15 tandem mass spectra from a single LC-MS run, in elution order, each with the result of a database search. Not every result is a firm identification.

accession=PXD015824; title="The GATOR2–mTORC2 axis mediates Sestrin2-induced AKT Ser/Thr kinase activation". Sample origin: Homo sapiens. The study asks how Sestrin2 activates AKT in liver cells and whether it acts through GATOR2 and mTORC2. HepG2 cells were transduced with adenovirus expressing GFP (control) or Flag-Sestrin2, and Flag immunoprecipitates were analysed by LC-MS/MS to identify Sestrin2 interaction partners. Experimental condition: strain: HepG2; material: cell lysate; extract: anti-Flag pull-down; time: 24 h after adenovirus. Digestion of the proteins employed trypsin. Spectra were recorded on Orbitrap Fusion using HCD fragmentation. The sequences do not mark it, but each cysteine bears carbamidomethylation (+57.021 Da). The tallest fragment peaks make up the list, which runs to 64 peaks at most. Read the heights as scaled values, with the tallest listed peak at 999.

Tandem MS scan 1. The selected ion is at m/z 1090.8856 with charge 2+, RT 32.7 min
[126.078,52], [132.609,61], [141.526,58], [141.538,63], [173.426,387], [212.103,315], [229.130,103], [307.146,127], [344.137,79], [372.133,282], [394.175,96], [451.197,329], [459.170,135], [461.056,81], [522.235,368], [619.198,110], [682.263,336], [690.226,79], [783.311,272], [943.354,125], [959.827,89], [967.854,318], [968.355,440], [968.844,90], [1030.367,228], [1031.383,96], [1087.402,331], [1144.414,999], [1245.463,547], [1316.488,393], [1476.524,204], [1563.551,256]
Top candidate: MDPNCSCATGGSCTCAGSCK (prob. 99%)
Modifications: only the fixed ones
Intensity explained: 82%
Cleavages seen: 15 of 19
Annotated peaks:
212.103	PN internal
307.146	y2
372.133	PNC internal
394.175	y3
451.197	y4
522.235	y5
619.198	PNCSC internal
682.263	y6
783.311	y7
943.354	y8
967.854	y18++
968.355	y18++ 13C
1030.367	y9
1087.402	y10
1144.414	y11
1245.463	y12
1316.488	y13
1476.524	y14
1563.551	y15

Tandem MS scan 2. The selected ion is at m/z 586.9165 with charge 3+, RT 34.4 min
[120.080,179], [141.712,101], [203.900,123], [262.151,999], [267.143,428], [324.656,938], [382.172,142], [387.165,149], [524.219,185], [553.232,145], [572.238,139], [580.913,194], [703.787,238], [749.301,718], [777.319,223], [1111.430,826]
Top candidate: TSFEMDREDDRDSR (prob. 90%)
Modifications: none
Intensity explained: 90%
Cleavages seen: 5 of 13
Annotated peaks:
120.080	imm(F)
262.151	y2
267.143	y4++
324.656	y5++
382.172	y6++
387.165	DDR internal
553.232	y13+++
580.913	p-H2O+++
703.787	y11-NH3++
749.301	b12++
777.319	y12-NH3++
1111.430	b9

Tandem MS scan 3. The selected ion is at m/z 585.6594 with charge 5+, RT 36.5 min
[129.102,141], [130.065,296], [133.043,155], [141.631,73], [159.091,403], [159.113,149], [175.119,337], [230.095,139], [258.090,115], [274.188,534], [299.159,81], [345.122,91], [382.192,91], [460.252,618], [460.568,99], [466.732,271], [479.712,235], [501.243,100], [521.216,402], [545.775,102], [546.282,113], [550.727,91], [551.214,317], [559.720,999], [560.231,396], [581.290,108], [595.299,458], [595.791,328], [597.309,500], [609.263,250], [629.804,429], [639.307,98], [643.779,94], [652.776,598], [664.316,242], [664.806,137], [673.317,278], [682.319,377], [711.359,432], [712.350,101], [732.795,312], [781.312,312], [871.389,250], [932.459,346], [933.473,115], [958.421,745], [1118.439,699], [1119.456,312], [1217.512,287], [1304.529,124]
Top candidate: KIHEHGTEWASSPCSVCSCNHGEVR (prob. 99%)
Modifications: only the fixed ones
Intensity explained: 79%
Cleavages seen: 14 of 24
Annotated peaks:
133.043	imm(C(cam))
159.091	imm(W)
175.119	y1
230.095	PC-CO internal
258.090	PC internal
274.188	y2
299.159	y5++
345.122	SPC internal
460.252	y4
466.732	b8++
479.712	y8++
521.216	y13+++
550.727	y9-H2O++
551.214	y9-NH3++
559.720	y9++
595.299	b10++
597.309	y5
609.263	y10++
629.804	b11-H2O++
643.779	y11-H2O++
652.776	y11++
673.317	b12-H2O++
682.319	b12++
711.359	y6
732.795	y12++
781.312	y13++
871.389	y7
932.459	b8
958.421	y8
1118.439	y9
1217.512	y10
1304.529	y11

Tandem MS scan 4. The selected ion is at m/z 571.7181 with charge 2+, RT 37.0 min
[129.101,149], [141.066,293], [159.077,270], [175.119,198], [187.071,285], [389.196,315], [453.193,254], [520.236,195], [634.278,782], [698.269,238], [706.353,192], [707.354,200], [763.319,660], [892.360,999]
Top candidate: GEEENMMM(+15.99)R (prob. 50%); or GEEENMM(+15.99)MR (prob. 35%); or GEEENM(+15.99)MMR (prob. 10%)
These differ only in where the modification sits.
Annotated peaks, assuming the first:
159.077	a2
175.119	y1
187.071	b2
389.196	y3-CH4SO
453.193	y3
520.236	y4-CH4SO
634.278	y5-CH4SO
698.269	y5
763.319	y6-CH4SO
892.360	y7-CH4SO

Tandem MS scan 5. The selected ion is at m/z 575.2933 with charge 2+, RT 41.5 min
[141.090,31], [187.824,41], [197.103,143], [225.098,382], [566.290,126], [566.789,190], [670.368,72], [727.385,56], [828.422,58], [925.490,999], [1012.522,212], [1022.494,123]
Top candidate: HSPTGPPGFPR (prob. 99%)
Modifications: none
Intensity explained: 82%
Cleavages seen: 4 of 10
Annotated peaks:
197.103	a2
225.098	b2
566.290	p-H2O++
670.368	y6
727.385	y7
925.490	y9
1012.522	y10

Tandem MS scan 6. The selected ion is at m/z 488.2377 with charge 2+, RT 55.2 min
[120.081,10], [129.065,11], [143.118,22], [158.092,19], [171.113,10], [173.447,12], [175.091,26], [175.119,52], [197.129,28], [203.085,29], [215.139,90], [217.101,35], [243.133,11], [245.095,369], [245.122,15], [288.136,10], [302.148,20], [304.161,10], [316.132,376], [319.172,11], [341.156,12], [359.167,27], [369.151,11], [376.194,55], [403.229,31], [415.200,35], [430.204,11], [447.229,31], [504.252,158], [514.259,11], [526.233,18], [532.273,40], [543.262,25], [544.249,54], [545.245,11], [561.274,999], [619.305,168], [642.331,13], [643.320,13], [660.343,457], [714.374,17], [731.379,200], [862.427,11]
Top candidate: (+42.01)-MAAAAGGAASR (prob. 90%)
Modifications: acetylation on the N-terminus
Intensity explained: 44%
Cleavages seen: 3 of 10
Annotated peaks:
129.065	AG internal
158.092	y1-NH3
175.119	y1
217.101	a2
245.095	b2
245.122	y2-NH3
288.136	a3
316.132	b3
642.331	y8-H2O
643.320	y8-NH3
660.343	y8
731.379	y9

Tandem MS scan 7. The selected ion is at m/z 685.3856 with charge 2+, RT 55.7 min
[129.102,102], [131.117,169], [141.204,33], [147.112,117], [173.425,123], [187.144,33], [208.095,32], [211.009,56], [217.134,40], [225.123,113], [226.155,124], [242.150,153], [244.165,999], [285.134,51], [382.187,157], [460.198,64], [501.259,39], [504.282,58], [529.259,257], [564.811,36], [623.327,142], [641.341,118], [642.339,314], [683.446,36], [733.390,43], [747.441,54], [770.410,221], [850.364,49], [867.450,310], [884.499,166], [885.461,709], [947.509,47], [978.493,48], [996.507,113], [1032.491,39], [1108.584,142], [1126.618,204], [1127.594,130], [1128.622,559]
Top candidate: IQPFHFIKDPK (prob. 99%)
Modifications: none
Intensity explained: 60%
Cleavages seen: 5 of 10
Annotated peaks:
129.102	y1-H2O
147.112	y1
225.123	b2-NH3
226.155	y2-H2O
242.150	b2
244.165	y2
285.134	FH internal
382.187	PFH internal
504.282	FIKD internal
529.259	PFHF internal
564.811	y9++
623.327	b5
642.339	PFHFI internal
747.441	y6
884.499	y7
1108.584	b9-H2O
1126.618	b9
1128.622	y9

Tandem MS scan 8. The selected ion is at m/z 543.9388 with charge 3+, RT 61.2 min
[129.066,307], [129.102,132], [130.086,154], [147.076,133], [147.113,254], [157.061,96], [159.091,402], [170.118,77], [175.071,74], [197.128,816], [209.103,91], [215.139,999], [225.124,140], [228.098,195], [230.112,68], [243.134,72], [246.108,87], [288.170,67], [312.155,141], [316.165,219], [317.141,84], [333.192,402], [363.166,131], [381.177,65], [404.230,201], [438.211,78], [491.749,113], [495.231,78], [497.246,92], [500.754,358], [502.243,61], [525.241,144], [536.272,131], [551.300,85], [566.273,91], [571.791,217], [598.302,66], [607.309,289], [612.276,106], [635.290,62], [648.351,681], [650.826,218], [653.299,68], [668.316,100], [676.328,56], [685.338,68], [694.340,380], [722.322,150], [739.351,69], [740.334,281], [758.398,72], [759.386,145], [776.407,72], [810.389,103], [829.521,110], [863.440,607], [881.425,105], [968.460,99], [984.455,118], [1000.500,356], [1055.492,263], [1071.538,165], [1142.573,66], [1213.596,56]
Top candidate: EISSAAAHSQPFAWK (prob. 99%)
Modifications: none
Intensity explained: 67%
Cleavages seen: 13 of 14
Annotated peaks:
129.102	y1-H2O
130.086	y1-NH3
147.076	SS-CO internal
147.113	y1
157.061	SS-H2O internal
159.091	imm(W)
175.071	SS internal
209.103	AH internal
215.139	a2
225.124	b2-H2O
228.098	SSA-H2O internal
230.112	SAA internal
243.134	b2
246.108	SSA internal
312.155	b3-H2O
316.165	y2-NH3
333.192	y2
404.230	y3
491.749	y8-H2O++
500.754	y8++
502.243	PFAW internal
536.272	y9++
551.300	y4
571.791	y10++
598.302	y11-H2O++
607.309	y11++
648.351	y5
650.826	y12++
685.338	y13-H2O++
694.340	y13++
759.386	y6-NH3
776.407	y6
863.440	y7
1000.500	y8
1071.538	y9
1142.573	y10

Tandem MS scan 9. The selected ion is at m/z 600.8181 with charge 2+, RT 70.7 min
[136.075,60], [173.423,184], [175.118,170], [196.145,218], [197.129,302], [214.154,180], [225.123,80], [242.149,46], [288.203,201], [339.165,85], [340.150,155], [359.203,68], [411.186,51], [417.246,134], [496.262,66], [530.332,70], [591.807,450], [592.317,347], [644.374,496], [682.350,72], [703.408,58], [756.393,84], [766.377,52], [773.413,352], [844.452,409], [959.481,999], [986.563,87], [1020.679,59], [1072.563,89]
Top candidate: QLDAENLELR (prob. 90%)
Modifications: none
Intensity explained: 73%
Cleavages seen: 9 of 9
Annotated peaks:
175.118	y1
214.154	a2
225.123	b2-NH3
242.149	b2
288.203	y2
339.165	b3-H2O
340.150	b3-NH3
411.186	b4-NH3
417.246	y3
530.332	y4
591.807	p-H2O++
644.374	y5
756.393	y6-NH3
766.377	b7-H2O
773.413	y6
844.452	y7
959.481	y8
1072.563	y9

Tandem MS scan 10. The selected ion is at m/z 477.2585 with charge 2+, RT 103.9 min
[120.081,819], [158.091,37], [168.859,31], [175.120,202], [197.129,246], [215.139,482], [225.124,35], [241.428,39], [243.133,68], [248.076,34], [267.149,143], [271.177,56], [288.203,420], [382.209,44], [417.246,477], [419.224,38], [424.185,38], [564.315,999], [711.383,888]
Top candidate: ELFFELR (prob. 99%)
Modifications: none
Intensity explained: 89%
Cleavages seen: 5 of 6
Annotated peaks:
120.081	imm(F)
158.091	y1-NH3
175.120	y1
215.139	a2
225.124	b2-H2O
243.133	b2
271.177	y2-NH3
288.203	y2
417.246	y3
424.185	FFE internal
564.315	y4
711.383	y5

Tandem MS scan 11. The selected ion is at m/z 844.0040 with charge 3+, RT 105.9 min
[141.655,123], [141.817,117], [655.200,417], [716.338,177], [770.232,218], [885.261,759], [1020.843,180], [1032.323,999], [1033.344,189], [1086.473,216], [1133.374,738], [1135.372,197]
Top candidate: GEDGMCAGPLAGPALTFDDCCCR (prob. 60%); or another sequence or form (prob. 40%)
Annotated peaks:
655.200	y4
770.232	y5
885.261	y6
1032.323	y7
1133.374	y8

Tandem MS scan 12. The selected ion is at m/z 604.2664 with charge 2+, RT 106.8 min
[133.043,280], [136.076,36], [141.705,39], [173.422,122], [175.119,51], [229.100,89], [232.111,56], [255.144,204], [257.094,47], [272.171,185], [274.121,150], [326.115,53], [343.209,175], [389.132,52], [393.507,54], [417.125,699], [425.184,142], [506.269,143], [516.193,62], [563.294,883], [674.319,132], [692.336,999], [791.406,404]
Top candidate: EQEEEMREK (prob. 80%); or another sequence or form (prob. 20%)
Annotated peaks:
516.193	b4
563.294	y4
674.319	y5-H2O
692.336	y5

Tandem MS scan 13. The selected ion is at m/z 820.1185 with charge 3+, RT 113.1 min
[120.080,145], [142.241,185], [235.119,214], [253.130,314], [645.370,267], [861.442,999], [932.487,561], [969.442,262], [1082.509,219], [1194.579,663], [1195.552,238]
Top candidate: GLVGTVTKPVAGALDFASETAQAVR (prob. 60%); or another sequence or form (prob. 40%)
Annotated peaks:
120.080	imm(F)
645.370	y6
861.442	y8
932.487	y9
1194.579	y11

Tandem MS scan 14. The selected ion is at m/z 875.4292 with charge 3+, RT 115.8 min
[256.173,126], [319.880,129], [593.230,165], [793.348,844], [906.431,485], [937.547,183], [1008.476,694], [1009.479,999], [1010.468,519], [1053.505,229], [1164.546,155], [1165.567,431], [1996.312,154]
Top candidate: ILPHTVLYMADSETFISLEECR (prob. 60%); or another sequence or form (prob. 40%)
Annotated peaks:
593.230	y4
793.348	y6
906.431	y7
937.547	b8
1053.505	y8

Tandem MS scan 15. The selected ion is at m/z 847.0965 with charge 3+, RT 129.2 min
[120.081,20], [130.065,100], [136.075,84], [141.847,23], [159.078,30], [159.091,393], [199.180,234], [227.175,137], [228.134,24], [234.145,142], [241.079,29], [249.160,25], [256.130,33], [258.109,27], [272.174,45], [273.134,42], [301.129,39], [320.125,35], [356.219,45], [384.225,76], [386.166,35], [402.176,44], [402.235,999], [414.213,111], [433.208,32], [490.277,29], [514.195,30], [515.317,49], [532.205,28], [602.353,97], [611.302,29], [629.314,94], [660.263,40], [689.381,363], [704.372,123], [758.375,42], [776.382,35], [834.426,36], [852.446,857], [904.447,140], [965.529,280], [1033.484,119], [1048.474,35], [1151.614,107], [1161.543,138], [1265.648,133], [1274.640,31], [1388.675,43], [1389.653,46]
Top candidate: LLEEGSFQEQINWIYSSLPASK (prob. 99%)
Modifications: none
Intensity explained: 89%
Cleavages seen: 16 of 21
Annotated peaks:
120.081	imm(F)
136.075	imm(Y)
159.078	AS internal
159.091	imm(W)
199.180	a2
227.175	b2
228.134	IN internal
234.145	y2
249.160	y5-H2O++
256.130	PAS internal
258.109	QE internal
273.134	NW-CO internal
301.129	NW internal
356.219	b3
384.225	y4-H2O
386.166	QEQ internal
402.235	y4
414.213	INW internal
515.317	y5
602.353	y6
611.302	b6-H2O
629.314	b6
689.381	y7
758.375	b7-H2O
776.382	b7
834.426	y8-H2O
852.446	y8
904.447	b8
965.529	y9
1033.484	b9
1151.614	y10
1161.543	b10
1265.648	y11
1274.640	b11
1388.675	b12